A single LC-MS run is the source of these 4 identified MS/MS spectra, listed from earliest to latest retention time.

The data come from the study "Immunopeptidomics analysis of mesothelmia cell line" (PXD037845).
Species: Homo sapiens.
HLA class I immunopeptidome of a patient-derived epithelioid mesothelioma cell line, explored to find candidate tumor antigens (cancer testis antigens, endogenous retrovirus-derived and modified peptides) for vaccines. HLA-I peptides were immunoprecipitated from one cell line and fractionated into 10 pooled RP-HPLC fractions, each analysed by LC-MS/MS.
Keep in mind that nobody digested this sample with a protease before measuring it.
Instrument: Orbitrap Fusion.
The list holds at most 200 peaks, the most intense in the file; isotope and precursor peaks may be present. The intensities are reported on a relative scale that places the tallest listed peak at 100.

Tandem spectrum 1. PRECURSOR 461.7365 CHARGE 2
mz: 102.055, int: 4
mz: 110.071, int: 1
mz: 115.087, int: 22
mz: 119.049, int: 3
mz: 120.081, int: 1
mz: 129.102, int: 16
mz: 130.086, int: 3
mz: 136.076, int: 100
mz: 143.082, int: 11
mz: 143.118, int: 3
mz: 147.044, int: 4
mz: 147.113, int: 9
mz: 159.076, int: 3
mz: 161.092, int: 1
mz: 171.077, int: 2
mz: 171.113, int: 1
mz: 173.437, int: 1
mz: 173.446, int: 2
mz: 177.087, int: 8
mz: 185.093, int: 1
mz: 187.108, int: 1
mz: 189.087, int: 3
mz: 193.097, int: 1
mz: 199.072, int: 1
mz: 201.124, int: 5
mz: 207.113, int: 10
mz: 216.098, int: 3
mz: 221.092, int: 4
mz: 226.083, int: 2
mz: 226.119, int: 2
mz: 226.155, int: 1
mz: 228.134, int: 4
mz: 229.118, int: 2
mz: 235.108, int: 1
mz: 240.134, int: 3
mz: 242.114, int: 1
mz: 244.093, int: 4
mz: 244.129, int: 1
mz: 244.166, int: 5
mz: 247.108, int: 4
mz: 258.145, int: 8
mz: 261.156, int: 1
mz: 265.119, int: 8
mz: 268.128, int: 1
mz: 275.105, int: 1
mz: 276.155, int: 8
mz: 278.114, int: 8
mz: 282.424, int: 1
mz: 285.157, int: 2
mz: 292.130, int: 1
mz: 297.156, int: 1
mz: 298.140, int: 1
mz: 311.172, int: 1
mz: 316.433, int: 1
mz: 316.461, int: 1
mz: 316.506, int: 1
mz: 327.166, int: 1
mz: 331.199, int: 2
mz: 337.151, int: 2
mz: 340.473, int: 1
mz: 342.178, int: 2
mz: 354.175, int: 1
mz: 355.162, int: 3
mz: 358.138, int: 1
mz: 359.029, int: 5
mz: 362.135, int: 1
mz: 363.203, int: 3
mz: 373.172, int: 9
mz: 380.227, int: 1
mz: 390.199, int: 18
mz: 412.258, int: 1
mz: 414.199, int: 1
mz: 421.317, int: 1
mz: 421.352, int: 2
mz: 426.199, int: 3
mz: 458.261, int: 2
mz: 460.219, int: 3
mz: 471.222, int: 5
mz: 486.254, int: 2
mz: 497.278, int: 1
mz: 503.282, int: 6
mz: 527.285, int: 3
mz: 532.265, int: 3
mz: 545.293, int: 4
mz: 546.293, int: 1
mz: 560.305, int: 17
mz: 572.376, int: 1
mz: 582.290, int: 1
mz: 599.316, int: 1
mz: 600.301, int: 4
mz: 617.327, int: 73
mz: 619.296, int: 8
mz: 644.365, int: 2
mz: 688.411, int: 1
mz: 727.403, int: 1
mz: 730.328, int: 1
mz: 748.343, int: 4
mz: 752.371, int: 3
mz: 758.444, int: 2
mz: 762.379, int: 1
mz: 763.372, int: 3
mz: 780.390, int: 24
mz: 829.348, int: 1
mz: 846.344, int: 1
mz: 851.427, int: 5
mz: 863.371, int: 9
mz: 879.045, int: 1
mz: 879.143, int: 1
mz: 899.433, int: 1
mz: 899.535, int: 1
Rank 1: AAYGGLNEK (firm, 99%)
Formula: C40H63N11O14 | Precursor mass error: +3.1 ppm | Bond coverage: 8 of 8
Interpreted peaks:
102.06,immonium E
115.09,a2
129.10,y1-H2O
130.09,y1-NH3
136.08,immonium Y
143.08,b2
143.12,internal GL-CO
147.11,y1
171.11,internal GL
193.10,internal YG-CO
207.11,internal AY-CO
216.10,internal NE-CO
221.09,internal YG
226.08,internal NE-H2O
228.13,internal LN
235.11,internal AY
244.09,internal NE
258.15,y2-H2O
276.16,y2
278.11,internal YGG
285.16,internal GLN
292.13,internal AYG
342.18,internal GGLN
373.17,y3-NH3
390.20,y3
414.20,internal GLNE
486.25,y4-NH3
503.28,y4
560.31,y5
599.32,y6-H2O
600.30,y6-NH3
617.33,y6
762.38,y7-H2O
780.39,y7
851.43,y8

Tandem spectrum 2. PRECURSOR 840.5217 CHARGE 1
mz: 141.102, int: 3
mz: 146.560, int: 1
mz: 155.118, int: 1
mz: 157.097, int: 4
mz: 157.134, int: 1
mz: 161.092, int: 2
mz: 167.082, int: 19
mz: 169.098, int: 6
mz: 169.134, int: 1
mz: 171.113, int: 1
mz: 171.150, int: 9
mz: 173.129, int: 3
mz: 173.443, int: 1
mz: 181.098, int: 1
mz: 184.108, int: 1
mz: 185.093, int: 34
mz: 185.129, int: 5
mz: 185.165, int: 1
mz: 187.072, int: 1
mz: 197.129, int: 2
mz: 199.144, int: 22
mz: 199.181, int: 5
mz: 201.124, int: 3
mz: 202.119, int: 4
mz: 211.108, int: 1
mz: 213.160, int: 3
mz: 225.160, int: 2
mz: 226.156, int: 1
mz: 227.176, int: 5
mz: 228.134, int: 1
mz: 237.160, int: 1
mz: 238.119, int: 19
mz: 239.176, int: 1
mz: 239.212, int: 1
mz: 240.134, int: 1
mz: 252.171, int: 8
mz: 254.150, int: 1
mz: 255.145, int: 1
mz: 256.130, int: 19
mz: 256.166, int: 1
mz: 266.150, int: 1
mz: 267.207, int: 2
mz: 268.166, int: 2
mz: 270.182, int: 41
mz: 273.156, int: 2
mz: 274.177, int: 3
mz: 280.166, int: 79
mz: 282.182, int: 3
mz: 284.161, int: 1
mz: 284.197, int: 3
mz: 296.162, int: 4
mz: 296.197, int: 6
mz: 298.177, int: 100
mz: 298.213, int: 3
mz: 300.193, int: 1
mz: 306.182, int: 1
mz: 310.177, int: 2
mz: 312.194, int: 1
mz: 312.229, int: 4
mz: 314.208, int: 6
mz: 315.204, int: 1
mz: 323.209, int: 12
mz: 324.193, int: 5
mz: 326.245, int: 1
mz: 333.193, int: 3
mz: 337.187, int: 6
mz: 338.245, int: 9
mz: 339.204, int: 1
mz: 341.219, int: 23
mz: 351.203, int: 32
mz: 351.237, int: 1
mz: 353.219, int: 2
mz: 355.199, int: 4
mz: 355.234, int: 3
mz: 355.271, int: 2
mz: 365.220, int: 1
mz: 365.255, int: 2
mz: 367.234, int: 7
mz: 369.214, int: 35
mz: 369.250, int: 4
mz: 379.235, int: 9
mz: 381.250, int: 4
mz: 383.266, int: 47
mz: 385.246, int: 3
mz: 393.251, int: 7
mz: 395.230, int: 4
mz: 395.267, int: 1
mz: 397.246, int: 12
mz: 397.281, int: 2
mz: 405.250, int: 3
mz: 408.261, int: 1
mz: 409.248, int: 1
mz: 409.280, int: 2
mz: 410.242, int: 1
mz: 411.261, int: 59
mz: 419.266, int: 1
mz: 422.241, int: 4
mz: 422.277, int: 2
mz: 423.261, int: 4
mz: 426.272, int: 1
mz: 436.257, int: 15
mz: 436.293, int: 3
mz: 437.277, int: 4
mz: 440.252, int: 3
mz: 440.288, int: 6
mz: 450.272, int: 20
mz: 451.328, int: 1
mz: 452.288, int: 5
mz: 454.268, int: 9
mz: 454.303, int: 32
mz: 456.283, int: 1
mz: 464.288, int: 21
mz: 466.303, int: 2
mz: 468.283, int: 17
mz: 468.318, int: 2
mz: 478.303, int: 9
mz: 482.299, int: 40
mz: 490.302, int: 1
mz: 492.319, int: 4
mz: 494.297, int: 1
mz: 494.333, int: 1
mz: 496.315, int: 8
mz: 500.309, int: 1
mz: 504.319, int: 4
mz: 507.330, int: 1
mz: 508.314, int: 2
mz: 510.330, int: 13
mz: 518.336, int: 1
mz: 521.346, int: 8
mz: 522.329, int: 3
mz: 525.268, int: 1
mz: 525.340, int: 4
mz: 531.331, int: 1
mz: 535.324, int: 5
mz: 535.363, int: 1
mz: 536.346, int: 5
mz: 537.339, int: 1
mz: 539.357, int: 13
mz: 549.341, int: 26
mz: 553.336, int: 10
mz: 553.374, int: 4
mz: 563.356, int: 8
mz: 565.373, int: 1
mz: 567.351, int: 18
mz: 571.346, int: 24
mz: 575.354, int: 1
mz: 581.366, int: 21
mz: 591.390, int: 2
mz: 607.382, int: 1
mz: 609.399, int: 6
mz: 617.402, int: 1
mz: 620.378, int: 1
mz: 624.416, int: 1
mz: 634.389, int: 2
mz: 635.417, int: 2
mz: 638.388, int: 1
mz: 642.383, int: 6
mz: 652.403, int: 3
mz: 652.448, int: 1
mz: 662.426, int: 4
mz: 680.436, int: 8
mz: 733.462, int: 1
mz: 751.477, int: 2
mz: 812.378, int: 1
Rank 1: VVAPSIIAA (firm, 99%)
Formula: C39H69N9O11 | Precursor mass error: +3.3 ppm | Bond coverage: 7 of 8
Interpreted peaks:
161.09,y2
171.15,a2
199.14,b2
256.17,y3-H2O
270.18,b3
274.18,y3
367.23,b4
369.25,y4-H2O
426.27,a5
436.26,b5-H2O
454.27,b5
456.28,y5-H2O
539.36,a6
549.34,b6-H2O
553.34,y6-H2O
567.35,b6
571.35,y6
642.38,y7
662.43,b7-H2O
680.44,b7
733.46,b8-H2O
751.48,b8

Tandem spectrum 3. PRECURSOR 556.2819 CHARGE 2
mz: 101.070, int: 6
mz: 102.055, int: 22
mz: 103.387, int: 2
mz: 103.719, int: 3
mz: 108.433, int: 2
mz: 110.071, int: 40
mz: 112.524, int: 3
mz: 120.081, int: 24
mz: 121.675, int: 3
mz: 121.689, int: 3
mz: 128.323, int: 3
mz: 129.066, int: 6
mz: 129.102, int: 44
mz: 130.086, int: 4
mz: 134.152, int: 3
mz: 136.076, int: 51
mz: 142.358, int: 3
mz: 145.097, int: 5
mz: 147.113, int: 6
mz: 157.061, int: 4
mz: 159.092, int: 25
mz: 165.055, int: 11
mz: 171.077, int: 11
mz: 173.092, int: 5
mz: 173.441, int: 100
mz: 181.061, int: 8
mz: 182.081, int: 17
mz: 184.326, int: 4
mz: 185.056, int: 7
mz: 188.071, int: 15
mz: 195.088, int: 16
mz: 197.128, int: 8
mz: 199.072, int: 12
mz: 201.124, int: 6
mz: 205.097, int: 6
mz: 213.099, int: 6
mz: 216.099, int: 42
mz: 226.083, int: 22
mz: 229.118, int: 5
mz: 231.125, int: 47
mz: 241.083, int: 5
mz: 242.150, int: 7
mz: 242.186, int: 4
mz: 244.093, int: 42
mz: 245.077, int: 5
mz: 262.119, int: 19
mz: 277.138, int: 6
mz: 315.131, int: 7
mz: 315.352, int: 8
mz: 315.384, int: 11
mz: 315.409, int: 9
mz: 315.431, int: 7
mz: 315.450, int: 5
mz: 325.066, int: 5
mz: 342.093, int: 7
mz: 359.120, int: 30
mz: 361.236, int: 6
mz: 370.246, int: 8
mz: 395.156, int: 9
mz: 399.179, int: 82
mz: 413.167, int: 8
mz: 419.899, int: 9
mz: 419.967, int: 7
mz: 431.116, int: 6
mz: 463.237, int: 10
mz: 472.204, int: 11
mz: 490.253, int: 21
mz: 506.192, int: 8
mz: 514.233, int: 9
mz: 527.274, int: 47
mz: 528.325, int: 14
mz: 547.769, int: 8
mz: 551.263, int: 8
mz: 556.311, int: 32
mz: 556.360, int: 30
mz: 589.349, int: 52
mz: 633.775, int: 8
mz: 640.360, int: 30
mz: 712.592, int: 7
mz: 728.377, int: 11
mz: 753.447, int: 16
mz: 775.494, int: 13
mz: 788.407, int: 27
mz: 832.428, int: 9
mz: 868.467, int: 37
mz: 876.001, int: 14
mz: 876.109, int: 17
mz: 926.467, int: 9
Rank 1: NEDLIKHGW (firm, 99%)
Formula: C50H74N14O15 | Precursor mass error: +3.1 ppm | Bond coverage: 7 of 8
Interpreted peaks:
102.06,immonium E
110.07,immonium H
159.09,immonium W
205.10,y1
216.10,a2
226.08,b2-H2O
244.09,b2
262.12,y2
342.09,b3-NH3
359.12,b3
399.18,y3
472.20,b4
490.25,y8-H2O^2
527.27,y4
547.77,precursor-NH3^2
640.36,y5
753.45,y6
832.43,b7-H2O
868.47,y7

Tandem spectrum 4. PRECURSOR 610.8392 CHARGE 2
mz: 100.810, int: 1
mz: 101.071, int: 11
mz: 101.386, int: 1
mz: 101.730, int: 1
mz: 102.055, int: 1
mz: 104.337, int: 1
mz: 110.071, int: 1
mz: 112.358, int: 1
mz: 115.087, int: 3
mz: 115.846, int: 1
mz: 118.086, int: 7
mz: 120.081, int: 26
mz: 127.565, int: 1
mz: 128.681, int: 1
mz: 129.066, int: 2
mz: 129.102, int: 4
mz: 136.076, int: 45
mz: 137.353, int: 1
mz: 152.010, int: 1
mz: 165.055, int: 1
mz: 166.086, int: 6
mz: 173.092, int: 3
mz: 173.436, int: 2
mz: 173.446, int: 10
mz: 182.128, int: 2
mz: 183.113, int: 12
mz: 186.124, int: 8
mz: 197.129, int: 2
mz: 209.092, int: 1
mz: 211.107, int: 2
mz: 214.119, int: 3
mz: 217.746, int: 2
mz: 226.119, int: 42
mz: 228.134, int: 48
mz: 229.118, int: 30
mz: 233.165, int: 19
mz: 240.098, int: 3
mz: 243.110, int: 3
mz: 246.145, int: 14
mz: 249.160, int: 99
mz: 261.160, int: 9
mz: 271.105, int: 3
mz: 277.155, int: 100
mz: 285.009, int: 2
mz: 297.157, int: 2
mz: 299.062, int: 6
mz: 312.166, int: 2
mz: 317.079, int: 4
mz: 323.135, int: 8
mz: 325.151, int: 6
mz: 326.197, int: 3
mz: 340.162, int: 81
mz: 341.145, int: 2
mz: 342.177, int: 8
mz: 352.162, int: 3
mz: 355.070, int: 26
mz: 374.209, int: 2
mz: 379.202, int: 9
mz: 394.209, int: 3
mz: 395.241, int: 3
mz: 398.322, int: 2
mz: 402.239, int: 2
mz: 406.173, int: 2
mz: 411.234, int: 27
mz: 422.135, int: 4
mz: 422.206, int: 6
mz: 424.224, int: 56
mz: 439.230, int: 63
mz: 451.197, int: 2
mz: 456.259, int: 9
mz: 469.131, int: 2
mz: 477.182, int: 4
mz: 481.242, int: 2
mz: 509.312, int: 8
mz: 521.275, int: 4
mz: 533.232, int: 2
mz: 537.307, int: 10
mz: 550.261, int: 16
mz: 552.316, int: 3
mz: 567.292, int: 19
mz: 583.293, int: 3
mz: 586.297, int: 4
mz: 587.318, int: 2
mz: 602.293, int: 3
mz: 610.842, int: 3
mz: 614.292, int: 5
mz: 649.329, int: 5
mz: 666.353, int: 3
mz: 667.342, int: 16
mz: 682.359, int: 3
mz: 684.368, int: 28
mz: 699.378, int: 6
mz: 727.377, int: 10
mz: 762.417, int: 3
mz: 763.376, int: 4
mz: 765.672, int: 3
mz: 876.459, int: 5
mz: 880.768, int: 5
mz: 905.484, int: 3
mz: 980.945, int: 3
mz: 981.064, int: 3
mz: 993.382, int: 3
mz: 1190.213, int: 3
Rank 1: YIFIPQNVQV (firm, 99%)
Formula: C59H89N13O15 | Precursor mass error: +3.1 ppm | Bond coverage: 8 of 9
Interpreted peaks:
101.07,immonium Q
118.09,y1
120.08,immonium F
136.08,immonium Y
186.12,internal NV-CO
214.12,internal NV
226.12,internal PQ
228.13,y2-H2O
229.12,y2-NH3
233.17,internal IF-CO
243.11,internal QN
246.15,y2
249.16,a2
261.16,internal IF
277.16,b2
340.16,internal PQN
342.18,internal QNV
424.22,b3
439.23,internal PQNV
509.31,a4
537.31,b4
567.29,internal PQNVQ
587.32,y5
610.84,precursor^2
667.34,y6-NH3
684.37,y6
762.42,b6
876.46,b7